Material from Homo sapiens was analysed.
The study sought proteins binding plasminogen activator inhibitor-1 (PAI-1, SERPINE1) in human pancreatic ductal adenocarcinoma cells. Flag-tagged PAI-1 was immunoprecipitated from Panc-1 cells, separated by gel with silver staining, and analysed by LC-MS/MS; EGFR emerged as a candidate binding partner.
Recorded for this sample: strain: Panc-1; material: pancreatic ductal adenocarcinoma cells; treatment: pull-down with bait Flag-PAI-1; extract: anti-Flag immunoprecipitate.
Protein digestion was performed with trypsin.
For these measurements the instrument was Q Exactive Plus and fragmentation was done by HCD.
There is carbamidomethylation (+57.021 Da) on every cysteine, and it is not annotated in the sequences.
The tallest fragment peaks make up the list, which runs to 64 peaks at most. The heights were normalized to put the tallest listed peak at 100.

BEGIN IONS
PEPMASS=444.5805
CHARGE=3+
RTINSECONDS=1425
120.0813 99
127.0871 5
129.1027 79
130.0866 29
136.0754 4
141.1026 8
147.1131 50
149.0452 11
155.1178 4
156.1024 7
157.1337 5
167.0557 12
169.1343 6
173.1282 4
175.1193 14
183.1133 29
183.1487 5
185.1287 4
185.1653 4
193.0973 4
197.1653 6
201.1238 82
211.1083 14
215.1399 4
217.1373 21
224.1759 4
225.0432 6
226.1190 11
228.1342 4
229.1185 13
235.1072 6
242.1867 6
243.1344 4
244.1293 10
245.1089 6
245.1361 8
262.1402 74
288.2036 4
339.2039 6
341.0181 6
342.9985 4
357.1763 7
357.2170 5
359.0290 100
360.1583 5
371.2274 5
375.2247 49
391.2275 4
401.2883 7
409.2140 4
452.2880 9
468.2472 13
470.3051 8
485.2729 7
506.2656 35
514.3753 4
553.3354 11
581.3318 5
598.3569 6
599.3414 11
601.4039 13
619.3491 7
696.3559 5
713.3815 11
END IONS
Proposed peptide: DIKLENLMLDK (prob. 75%) or DLKLENLMLDK (prob. 25%)
These differ only by I and L, which have the same mass.
Measured neutral mass: 1330.720 Da
Peaks accounted for, assuming the first: 147.11 [y1]; 262.14 [y2]; 375.22 [y3]; 506.27 [y4]; 619.35 [y5]; 229.12 [b2]; 357.22 [b3]; 599.34 [b5]; 713.38 [b6]; 129.10 [y1-H2O]; 130.09 [y1-NH3]; 244.13 [y2-H2O]; 211.11 [b2-H2O]; 339.20 [b3-H2O]; 452.29 [b4-H2O]; 581.33 [b5-H2O]; 696.36 [b6-NH3]; 201.12 [a2]; 215.14 [internal LE-CO]; 228.13 [internal NL]; 242.19 [internal IK]; 243.13 [internal LE]; 357.18 [internal LEN]; 360.16 [internal MLD]; 371.23 [internal KLE]; 485.27 [internal KLEN]